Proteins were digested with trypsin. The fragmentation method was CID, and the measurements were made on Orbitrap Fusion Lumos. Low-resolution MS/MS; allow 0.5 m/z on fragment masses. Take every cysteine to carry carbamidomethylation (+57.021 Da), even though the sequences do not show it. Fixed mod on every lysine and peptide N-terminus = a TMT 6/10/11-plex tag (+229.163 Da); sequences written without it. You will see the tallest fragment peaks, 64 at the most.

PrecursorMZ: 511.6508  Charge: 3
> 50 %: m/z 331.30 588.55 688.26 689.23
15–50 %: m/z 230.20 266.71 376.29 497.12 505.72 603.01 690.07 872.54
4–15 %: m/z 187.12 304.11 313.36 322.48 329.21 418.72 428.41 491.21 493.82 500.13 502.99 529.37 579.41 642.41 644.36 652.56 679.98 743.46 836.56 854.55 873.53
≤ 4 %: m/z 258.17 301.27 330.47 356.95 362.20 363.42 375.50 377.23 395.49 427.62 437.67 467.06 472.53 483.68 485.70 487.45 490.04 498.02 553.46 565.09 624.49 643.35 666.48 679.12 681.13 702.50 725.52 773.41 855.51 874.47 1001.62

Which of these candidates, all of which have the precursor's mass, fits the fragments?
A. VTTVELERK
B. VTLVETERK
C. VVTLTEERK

VVTLTEERK, listed as C. b and y ions matched to peaks: 8 for A, 9 for B and 15 for C.

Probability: 0.99
Identified fragments: y2++ = 266.71, a1 = 301.27, b1 = 329.21, y3++ = 331.30, y1 = 376.29, y1 isotope = 377.23, b2 = 428.41, y6++ = 502.99, prec-H2O+++ = 505.72, b3 = 529.37, y7++ = 553.46, b8++ = 579.41, y8++ = 603.01, b4-H2O = 624.49, b4 = 642.41, y3-NH3 = 644.36, b5-H2O = 725.52, b5 = 743.46, b6-H2O = 854.55, b6-H2O isotope = 855.51, b6 = 872.54, b6 isotope = 873.53, b7 = 1001.62